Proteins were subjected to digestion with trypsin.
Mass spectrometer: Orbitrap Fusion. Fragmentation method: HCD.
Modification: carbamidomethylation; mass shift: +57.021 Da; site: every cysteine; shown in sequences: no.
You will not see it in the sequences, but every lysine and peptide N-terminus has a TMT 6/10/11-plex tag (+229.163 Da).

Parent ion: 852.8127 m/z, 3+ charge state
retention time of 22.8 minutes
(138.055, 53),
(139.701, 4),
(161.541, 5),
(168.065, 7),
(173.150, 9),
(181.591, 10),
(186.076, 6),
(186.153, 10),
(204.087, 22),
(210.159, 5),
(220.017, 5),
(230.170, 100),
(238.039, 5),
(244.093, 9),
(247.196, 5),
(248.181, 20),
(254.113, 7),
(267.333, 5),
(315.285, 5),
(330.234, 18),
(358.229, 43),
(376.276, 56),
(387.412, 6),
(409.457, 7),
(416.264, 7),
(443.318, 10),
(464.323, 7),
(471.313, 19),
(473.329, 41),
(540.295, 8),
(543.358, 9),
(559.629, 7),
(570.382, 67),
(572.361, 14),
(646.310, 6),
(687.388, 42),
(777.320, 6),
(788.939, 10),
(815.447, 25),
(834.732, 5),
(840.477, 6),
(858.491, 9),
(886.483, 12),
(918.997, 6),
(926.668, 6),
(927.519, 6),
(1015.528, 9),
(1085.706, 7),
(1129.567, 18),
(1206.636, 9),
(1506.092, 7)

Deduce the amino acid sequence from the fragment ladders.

Since the precursor at m/z 852.8127 has charge 3+, its neutral mass is 2555.416 Da.

y ladder, starting at 19.018 for water plus a proton, read from the C-terminus:
y1 376.276: +357.258 = K(+229.16)
y2 473.329: +97.053 = P
y3 570.382: +97.053 = P
y? 1085.706: +515.324 = an unresolved gap
The whole peptide (MH+) lies 1470.72 above the last y ion, matching an unresolved gap

Take a proton (1.007) as the start and read the b series from the N-terminus:
b1 358.229: +357.222 = Q with the terminal +229.16
b2 471.313: +113.084 = L/I
b3 572.361: +101.048 = T
b4 687.388: +115.027 = D
b5 815.447: +128.059 = Q
b6 886.483: +71.036 = A
b7 1015.528: +129.045 = E
b8 1129.567: +114.039 = N

b 1129.567 plus y 1085.706 differs from the neutral mass plus two protons by 342.16 = an unresolved gap

These steps get as far as QLTDQAEN<342.16><515.324>PPK, leaving the gaps open. L stands for leucine or isoleucine, which have the same mass.

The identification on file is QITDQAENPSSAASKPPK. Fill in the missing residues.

342.16 = PSSA (calculated 342.154)
515.324 = ASK(+229.16) (calculated 515.327)
Calculated mass 2555.416 Da; observed 2555.416 Da.

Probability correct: 99%
Ions assigned: whole tag (230.170) | y3 (570.382) | y1 (376.276) | b1 (358.229) | b4 (687.388) | y2 (473.329) | b5 (815.447) | b2 (471.313) | b8 (1129.567) | a1 (330.234) | b3 (572.361) | b6 (886.483) | a2 (443.318) | int DQ (244.093) | y6^2 (543.358) | a6 (858.491) | b7 (1015.528) | y4^2 (464.323) | y6 (1085.706)